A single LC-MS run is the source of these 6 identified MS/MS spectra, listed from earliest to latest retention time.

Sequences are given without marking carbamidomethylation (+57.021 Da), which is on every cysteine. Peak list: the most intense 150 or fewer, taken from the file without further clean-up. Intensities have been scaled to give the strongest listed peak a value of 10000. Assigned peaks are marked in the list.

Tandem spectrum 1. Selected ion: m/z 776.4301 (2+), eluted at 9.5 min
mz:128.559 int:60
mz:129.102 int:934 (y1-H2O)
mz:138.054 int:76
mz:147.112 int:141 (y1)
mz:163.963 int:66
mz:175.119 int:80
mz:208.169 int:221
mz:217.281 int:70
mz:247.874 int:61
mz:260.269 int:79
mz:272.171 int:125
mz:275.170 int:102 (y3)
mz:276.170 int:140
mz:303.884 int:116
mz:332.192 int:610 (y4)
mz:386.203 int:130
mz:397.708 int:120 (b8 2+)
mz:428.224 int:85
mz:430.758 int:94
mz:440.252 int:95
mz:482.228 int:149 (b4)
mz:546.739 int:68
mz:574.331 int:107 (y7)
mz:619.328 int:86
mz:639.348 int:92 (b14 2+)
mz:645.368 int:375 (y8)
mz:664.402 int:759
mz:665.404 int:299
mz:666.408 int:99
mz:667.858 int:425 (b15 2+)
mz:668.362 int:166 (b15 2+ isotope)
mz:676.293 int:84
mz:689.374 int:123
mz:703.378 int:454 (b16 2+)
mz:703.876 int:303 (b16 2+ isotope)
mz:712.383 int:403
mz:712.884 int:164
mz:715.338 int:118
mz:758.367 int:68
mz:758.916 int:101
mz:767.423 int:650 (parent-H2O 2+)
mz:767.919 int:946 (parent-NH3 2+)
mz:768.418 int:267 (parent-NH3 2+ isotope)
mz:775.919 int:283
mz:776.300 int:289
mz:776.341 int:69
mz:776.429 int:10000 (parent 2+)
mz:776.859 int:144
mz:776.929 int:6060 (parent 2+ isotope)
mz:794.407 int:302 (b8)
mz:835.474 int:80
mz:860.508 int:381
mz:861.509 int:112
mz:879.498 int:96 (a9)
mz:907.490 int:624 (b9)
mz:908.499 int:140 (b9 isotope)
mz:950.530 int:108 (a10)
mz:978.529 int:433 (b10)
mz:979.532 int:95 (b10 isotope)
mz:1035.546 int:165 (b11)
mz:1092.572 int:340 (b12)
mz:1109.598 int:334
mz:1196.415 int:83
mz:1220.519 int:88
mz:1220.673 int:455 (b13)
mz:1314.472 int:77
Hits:
1. RMGHAGAIIAGGKGGAK, probability 99%
Calculated monoisotopic mass: 1550.8464 Da; Matched intensity: 81%; Protein's organism: Homo sapiens; Order not shown by the fragments: R1-H4, A5-I8

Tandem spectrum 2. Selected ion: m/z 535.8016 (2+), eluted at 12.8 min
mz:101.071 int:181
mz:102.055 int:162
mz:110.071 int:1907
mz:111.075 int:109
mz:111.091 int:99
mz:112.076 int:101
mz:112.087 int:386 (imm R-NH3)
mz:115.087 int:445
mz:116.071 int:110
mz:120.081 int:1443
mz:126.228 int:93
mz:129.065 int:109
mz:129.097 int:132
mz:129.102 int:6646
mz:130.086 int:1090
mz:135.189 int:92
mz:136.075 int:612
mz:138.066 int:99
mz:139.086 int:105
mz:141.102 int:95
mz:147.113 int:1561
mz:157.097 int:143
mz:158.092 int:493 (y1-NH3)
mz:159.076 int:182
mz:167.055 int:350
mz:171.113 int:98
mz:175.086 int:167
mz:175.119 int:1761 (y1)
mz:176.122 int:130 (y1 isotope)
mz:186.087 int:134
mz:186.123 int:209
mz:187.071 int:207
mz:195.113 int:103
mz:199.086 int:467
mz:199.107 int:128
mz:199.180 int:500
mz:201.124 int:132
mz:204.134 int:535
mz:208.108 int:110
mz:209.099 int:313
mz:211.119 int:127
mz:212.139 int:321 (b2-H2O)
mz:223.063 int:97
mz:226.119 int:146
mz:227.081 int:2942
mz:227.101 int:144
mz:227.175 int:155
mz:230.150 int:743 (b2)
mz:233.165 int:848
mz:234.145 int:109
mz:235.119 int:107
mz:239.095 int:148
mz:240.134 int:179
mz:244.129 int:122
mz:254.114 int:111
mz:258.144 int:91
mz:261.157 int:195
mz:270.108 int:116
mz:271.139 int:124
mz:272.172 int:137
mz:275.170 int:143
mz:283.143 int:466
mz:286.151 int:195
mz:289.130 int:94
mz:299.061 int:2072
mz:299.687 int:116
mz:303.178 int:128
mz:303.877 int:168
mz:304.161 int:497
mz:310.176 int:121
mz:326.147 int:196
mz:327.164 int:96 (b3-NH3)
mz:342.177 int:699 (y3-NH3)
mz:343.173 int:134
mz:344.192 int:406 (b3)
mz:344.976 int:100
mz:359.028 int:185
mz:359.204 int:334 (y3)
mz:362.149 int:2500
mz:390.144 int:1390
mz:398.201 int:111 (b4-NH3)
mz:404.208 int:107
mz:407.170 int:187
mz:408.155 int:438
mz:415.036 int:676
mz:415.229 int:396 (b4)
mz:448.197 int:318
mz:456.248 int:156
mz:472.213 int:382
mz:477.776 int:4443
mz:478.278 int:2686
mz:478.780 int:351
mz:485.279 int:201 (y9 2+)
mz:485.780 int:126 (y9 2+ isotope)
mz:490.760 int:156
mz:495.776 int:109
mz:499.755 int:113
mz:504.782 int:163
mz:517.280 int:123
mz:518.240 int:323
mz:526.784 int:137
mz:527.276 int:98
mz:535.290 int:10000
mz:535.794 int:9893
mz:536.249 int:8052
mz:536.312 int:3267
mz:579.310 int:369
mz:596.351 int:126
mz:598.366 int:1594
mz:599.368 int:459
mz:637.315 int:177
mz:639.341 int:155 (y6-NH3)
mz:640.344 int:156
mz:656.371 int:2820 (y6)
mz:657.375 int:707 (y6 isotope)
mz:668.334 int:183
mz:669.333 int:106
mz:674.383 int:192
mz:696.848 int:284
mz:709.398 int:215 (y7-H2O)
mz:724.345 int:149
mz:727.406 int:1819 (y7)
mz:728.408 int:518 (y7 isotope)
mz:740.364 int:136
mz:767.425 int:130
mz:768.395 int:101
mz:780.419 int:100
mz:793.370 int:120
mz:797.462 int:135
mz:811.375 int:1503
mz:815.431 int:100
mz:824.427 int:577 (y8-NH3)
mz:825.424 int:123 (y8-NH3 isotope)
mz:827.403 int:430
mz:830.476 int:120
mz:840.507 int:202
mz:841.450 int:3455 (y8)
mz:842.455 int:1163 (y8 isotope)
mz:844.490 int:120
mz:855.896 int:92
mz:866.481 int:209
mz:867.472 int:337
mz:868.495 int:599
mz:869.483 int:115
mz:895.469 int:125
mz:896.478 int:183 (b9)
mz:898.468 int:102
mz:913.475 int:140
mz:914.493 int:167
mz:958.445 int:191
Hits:
1. TKNAPSLPSR, probability 99%
Calculated monoisotopic mass: 1069.5880 Da; Matched intensity: 17%; Protein's organism: Homo sapiens; Order not shown by the fragments: P5-L7, P8-S9

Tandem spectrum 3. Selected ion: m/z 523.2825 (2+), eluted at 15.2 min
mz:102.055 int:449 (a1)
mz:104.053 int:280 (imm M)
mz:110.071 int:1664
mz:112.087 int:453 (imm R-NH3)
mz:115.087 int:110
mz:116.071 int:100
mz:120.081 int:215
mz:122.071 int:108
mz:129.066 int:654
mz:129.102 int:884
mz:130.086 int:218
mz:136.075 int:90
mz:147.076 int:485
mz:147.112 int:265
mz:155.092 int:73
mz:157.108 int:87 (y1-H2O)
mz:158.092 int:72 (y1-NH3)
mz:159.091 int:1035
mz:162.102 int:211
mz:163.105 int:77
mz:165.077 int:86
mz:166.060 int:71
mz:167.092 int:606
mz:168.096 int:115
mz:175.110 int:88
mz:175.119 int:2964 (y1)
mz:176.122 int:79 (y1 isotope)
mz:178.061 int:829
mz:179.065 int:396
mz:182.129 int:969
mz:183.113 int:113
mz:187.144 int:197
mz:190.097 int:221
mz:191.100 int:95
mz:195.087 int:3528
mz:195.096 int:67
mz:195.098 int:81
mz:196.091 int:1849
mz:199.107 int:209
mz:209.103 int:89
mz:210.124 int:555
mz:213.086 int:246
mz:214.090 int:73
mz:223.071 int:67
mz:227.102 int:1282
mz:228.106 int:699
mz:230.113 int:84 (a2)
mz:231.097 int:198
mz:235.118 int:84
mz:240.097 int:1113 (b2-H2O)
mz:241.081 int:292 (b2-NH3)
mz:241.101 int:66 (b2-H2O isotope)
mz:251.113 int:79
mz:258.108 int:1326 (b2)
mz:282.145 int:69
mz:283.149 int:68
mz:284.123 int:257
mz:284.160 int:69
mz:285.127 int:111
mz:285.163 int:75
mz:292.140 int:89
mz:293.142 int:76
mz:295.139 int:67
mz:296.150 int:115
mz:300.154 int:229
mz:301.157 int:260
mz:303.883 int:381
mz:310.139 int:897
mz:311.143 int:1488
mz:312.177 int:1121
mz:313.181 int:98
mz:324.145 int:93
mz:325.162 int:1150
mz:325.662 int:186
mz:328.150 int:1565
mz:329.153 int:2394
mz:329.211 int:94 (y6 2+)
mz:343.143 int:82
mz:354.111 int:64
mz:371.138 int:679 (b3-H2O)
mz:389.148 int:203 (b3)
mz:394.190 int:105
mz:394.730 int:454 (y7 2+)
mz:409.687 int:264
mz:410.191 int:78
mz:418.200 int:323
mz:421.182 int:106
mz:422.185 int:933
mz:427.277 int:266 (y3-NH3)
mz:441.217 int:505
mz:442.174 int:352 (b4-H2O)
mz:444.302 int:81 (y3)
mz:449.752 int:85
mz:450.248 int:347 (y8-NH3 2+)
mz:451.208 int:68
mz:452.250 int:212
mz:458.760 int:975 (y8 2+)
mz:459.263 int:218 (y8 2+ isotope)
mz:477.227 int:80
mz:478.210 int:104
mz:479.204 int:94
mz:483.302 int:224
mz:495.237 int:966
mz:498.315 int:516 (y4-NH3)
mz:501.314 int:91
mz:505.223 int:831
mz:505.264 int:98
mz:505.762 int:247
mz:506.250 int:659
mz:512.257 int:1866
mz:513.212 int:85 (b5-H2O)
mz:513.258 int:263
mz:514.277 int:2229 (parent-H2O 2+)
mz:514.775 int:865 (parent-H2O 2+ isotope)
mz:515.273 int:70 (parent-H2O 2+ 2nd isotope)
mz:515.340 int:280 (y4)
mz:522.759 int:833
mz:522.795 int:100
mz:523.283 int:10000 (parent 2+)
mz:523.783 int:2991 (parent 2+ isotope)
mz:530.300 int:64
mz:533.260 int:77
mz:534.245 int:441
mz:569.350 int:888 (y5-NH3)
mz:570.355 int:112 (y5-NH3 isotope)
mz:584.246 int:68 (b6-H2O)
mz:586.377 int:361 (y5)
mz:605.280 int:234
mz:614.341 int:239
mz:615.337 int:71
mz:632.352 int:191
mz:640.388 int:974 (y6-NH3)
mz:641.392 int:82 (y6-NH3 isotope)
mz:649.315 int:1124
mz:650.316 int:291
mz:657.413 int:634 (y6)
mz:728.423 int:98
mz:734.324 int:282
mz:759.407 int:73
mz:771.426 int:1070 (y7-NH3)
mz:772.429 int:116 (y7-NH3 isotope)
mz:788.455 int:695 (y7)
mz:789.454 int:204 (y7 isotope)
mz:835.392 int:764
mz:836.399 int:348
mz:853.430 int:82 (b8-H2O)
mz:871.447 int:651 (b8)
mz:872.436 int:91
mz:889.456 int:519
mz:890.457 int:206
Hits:
1. EQMAAALRR, probability 99%
Calculated monoisotopic mass: 1044.5498 Da; Matched intensity: 43%; Protein's organism: Homo sapiens; Order not shown by the fragments: L7-R8

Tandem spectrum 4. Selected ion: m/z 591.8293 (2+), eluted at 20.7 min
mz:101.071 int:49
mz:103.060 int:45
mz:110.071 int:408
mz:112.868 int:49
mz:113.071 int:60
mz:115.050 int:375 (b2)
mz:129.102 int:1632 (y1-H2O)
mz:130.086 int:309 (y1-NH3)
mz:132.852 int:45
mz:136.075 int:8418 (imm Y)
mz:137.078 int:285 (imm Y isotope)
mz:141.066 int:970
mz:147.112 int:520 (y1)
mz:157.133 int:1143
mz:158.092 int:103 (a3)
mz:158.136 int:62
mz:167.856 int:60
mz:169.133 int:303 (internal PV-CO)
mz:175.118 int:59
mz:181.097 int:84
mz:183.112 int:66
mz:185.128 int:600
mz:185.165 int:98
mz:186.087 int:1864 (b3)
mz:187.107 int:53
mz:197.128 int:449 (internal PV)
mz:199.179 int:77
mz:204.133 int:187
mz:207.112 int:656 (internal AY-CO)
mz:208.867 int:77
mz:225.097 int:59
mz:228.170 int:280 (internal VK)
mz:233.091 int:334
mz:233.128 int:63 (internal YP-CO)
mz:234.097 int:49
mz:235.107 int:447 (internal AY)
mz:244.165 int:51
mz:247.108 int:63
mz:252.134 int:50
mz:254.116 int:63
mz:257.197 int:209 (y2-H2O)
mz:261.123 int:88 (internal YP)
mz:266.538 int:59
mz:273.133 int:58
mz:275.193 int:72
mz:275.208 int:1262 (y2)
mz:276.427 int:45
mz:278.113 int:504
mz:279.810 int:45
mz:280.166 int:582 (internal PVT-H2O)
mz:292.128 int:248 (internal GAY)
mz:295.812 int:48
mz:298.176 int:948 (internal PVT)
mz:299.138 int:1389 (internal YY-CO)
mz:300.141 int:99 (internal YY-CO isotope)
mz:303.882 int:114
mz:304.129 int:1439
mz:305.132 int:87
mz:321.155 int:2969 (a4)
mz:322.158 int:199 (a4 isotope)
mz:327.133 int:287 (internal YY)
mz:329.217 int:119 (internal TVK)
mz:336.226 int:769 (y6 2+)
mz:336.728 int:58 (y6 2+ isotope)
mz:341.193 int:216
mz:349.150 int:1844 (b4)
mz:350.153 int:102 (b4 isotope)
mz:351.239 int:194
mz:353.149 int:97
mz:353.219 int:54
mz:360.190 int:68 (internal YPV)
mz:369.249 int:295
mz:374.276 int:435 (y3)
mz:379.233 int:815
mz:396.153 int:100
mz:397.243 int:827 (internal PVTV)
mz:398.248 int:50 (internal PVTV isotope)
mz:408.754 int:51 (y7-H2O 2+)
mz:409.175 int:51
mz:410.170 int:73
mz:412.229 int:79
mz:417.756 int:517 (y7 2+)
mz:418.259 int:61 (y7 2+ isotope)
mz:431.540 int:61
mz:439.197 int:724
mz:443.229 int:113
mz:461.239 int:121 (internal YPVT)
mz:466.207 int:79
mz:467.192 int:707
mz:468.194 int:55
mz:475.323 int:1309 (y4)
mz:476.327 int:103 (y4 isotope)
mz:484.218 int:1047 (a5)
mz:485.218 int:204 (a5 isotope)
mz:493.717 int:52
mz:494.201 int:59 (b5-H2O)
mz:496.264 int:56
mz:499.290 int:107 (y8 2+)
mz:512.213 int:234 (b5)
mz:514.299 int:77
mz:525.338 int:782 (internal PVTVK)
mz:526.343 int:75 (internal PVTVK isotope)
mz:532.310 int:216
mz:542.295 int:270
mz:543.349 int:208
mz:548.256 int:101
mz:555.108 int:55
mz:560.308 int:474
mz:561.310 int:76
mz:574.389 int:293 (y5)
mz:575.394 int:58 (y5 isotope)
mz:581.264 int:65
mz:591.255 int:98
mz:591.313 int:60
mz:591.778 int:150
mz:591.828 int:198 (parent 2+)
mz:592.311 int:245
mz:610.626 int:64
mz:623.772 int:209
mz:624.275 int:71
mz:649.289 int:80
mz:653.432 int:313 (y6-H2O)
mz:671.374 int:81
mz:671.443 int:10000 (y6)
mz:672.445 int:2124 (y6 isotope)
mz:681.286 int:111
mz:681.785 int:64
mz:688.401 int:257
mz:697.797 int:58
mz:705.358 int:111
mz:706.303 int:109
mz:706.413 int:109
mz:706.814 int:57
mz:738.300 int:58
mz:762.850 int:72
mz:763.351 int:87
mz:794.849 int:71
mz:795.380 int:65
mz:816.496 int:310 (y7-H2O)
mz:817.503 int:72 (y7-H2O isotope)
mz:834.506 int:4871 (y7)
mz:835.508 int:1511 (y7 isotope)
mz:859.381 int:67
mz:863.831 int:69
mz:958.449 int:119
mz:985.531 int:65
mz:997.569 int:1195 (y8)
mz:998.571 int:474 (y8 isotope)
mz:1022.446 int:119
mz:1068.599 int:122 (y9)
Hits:
1. GGAYYPVTVKK, probability 99%
Calculated monoisotopic mass: 1181.6445 Da; Matched intensity: 78%; Protein's organism: Homo sapiens; Order not shown by the fragments: none

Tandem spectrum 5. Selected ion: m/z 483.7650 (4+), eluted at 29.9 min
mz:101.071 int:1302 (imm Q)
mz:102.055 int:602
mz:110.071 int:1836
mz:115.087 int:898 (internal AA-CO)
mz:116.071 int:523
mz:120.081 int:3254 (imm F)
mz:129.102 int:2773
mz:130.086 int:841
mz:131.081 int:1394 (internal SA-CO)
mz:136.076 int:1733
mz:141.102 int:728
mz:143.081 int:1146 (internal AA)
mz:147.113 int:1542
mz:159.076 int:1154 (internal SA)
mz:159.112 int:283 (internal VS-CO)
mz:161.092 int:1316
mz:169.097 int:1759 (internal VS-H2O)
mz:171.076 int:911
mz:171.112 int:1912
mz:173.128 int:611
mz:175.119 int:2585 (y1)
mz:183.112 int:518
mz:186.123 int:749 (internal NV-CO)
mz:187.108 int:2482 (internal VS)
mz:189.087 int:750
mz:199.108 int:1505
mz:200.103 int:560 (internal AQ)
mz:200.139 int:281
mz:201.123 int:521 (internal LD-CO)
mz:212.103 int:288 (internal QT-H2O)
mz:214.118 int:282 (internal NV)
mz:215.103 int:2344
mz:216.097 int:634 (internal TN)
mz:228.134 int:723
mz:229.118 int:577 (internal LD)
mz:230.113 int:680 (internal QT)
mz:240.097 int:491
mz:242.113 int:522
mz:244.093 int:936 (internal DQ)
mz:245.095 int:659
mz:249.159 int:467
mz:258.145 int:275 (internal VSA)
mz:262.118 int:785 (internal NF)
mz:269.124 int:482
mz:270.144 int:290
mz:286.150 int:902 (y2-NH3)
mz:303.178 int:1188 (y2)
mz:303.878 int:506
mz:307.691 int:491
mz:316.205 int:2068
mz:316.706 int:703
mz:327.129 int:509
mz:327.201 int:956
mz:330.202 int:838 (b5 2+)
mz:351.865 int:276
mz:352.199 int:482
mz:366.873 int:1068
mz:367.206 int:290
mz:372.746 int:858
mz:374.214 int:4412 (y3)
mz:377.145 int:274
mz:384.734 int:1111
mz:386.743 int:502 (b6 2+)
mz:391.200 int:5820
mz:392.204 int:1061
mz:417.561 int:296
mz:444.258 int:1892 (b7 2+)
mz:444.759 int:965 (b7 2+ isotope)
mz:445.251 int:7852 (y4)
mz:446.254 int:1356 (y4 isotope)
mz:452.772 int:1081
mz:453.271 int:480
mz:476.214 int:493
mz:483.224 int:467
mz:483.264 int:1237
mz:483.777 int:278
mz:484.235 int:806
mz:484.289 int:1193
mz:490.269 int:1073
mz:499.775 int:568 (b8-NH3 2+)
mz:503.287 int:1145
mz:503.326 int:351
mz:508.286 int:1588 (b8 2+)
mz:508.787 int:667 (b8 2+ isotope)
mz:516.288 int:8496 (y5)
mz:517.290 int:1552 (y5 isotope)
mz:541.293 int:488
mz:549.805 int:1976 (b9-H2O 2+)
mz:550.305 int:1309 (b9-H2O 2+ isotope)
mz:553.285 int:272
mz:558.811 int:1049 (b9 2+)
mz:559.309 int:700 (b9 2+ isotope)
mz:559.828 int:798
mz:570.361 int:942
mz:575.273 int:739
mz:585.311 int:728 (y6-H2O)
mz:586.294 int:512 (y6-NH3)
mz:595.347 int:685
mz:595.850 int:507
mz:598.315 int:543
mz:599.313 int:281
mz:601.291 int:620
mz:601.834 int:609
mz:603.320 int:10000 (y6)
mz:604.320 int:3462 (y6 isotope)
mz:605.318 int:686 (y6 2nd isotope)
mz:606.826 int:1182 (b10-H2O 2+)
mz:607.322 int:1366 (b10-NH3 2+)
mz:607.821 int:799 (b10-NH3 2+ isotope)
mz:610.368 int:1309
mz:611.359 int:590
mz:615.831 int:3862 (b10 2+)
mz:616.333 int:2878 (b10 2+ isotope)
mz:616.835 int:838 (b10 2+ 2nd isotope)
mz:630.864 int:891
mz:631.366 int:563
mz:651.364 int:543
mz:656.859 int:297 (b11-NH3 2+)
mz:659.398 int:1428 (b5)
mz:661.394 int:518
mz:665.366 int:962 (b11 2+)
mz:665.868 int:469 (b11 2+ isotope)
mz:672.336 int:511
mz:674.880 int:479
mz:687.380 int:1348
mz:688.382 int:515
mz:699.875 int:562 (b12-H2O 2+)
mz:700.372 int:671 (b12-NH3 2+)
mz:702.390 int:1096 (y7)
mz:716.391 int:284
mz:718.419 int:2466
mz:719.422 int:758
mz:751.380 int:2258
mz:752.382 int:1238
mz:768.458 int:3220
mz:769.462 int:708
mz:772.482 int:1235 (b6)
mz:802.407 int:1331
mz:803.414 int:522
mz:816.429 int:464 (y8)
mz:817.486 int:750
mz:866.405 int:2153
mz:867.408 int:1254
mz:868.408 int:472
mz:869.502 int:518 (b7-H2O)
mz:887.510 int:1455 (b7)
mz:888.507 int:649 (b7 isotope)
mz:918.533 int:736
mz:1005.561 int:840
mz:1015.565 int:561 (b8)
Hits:
1. KRNFILDQTNVSAAAQR, probability 99%
Calculated monoisotopic mass: 1931.0337 Da; Matched intensity: 54%; Protein's organism: Homo sapiens; Order not shown by the fragments: K1-I5
Probably co-isolated: TSAALSTVGSAISRK (3+), giving y1 147.113, b2 189.087, y4 503.326, y6 661.394, y7 718.419, y8 817.486, y9 918.533, y10 1005.561

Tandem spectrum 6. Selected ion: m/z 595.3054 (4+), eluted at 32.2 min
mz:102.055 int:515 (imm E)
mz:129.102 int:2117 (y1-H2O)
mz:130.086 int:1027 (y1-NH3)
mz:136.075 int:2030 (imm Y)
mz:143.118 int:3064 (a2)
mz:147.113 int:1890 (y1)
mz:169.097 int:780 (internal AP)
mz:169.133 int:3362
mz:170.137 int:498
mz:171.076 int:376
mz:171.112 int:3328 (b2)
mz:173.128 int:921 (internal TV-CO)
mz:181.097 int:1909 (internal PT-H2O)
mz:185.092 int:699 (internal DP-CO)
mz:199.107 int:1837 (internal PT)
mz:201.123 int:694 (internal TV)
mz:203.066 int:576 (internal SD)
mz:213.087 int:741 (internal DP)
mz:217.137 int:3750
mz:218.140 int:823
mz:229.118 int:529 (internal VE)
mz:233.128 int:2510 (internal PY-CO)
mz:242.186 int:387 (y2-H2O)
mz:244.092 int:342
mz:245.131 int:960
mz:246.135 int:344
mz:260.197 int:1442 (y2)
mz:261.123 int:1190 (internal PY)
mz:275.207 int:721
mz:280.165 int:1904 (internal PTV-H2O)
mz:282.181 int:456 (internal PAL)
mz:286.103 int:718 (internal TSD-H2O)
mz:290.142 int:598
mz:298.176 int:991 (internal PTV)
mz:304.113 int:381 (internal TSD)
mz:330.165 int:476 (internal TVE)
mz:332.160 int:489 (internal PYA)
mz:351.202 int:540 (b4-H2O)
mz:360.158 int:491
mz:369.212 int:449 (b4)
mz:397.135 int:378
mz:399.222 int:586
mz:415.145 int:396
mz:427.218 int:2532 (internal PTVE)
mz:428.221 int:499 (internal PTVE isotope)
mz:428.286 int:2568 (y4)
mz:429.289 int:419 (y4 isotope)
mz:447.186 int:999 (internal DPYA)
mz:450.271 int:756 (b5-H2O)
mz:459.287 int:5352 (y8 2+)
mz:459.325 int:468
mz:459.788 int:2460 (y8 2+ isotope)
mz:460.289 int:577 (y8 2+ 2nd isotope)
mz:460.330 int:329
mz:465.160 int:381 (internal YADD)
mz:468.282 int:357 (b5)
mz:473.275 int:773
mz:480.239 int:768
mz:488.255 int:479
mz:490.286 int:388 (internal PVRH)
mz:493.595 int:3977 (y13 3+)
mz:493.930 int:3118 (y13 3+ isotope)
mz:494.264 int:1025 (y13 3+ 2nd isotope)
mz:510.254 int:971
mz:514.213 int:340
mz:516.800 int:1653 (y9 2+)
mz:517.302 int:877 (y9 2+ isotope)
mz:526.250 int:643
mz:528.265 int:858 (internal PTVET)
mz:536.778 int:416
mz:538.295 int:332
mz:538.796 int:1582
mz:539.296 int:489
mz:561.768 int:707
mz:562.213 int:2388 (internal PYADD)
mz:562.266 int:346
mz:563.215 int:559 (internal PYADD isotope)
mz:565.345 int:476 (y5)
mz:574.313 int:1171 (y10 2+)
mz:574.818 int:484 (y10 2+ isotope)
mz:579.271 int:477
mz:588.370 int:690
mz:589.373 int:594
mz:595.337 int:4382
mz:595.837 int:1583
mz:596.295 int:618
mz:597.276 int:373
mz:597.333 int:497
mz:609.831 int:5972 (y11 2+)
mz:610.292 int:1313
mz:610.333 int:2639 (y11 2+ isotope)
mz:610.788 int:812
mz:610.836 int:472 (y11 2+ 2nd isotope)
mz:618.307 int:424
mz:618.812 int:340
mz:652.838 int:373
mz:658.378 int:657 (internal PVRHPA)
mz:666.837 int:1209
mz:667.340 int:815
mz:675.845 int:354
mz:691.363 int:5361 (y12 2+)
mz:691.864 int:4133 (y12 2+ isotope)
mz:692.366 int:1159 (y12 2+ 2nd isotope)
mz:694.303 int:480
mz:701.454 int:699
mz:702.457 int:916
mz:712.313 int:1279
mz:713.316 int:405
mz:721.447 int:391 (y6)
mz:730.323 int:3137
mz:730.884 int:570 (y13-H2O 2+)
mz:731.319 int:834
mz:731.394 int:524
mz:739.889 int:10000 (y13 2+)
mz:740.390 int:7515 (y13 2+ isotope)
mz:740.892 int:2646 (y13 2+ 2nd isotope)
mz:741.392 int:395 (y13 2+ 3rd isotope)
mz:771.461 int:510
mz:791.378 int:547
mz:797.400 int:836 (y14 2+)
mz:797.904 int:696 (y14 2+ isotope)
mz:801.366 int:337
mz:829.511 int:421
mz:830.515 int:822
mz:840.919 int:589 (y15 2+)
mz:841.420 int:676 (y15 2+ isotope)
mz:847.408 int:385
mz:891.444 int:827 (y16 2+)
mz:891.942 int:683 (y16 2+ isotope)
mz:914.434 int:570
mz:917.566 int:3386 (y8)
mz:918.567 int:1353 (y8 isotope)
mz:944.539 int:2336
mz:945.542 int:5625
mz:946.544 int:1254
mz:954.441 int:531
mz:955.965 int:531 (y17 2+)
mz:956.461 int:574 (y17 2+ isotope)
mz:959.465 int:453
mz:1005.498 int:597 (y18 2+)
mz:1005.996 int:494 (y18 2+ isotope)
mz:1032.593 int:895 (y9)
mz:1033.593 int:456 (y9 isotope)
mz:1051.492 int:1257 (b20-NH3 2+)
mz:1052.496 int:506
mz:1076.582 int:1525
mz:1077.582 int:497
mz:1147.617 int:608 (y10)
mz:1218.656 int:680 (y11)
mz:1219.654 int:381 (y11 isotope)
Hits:
1. VAPTVETSDPYADDPVRHPALK, probability 99%
Calculated monoisotopic mass: 2377.1914 Da; Matched intensity: 67%; Protein's organism: Homo sapiens; Order not shown by the fragments: V1-A2, P3-T4, P15-V16, P19-A20

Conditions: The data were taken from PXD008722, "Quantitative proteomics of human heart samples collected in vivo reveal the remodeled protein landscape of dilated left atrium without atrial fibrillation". Origin (species): Homo sapiens. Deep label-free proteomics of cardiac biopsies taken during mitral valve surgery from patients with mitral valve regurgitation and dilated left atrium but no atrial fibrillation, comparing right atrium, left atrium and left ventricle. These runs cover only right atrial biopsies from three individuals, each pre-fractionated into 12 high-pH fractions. Tissue homogenized, TCA precipitated, reduced/alkylated, Lys-C/trypsin in-solution digest, C18 SepPak desalting, high-pH reversed-phase prefractionation into 12 fractions; nano-LC C18 1 h gradient, Q Exactive HF, positive ESI, data-dependent Top12 HCD. The enzyme used for digestion was trypsin. Frag. method: HCD.